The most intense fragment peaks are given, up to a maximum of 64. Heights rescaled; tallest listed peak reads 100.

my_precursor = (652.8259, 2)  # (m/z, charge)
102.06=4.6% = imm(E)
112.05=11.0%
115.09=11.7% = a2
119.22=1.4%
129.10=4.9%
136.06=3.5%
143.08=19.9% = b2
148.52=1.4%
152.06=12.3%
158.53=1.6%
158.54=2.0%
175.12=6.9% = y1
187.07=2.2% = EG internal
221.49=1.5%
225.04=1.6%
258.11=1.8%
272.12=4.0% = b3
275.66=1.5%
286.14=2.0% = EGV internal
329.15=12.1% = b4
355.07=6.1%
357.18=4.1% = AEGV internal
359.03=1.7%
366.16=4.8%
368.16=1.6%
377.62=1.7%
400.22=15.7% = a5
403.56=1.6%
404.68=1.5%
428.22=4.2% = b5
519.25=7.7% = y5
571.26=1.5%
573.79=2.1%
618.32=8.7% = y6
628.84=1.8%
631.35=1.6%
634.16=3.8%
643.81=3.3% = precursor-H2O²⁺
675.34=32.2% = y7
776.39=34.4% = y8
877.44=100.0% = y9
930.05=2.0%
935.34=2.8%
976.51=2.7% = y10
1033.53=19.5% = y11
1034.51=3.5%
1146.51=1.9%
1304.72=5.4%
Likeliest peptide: AAEGVTTGVSAADR
Assignment confidence: 99%
PTMs: none; Precursor error: +0.3 ppm; Matched intensity: 77%; Cleavages seen: 9 of 13; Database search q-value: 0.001; Source protein: 3,4-dihydroxy-2-butanone 4-phosphate synthase (ribB, P0A7J1); Protein positions: 101-114; Protein's organism: Escherichia coli; Cleavage: one end was not made by the enzyme

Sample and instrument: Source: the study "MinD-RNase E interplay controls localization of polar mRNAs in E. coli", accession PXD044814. This one is from Escherichia coli. The enzyme used for digestion was trypsin. Note that the instrument was Q Exactive Plus. Note that fragments of known charge are reported as if singly charged.